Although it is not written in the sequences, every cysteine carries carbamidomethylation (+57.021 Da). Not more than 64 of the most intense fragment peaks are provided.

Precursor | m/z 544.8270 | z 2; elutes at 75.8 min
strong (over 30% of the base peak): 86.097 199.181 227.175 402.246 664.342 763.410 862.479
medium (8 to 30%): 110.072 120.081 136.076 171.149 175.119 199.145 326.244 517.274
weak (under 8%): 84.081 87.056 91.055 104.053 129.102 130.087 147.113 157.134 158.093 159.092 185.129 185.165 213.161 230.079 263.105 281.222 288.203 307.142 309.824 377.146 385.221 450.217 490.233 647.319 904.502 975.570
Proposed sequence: LLVVFDNIR [near certain]
Modifications: none
Calculated monoisotopic mass: 1087.6390 Da
Mass error: +0.4 ppm
Intensity explained: 92%
Protein's organism: Dreissena polymorpha
Assigned peaks: [(175.12, "y1"), (288.20, "y2"), (402.25, "y3"), (517.27, "y4"), (664.34, "y5"), (763.41, "y6"), (862.48, "y7"), (975.57, "y8"), (227.18, "b2"), (326.24, "b3"), (158.09, "y1-NH3"), (385.22, "y3-NH3"), (647.32, "y5-NH3"), (199.18, "a2"), (171.15, "VV-CO internal"), (185.17, "LV-CO internal"), (199.15, "VV internal"), (213.16, "LV internal"), (230.08, "DN internal"), (377.15, "FDN internal"), (490.23, "FDNI internal"), (86.10, "imm(L/I)"), (87.06, "imm(N)"), (120.08, "imm(F)")]

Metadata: The biological material was derived from Dreissena polymorpha. Cleaved with trypsin. Instrument = Q Exactive HF.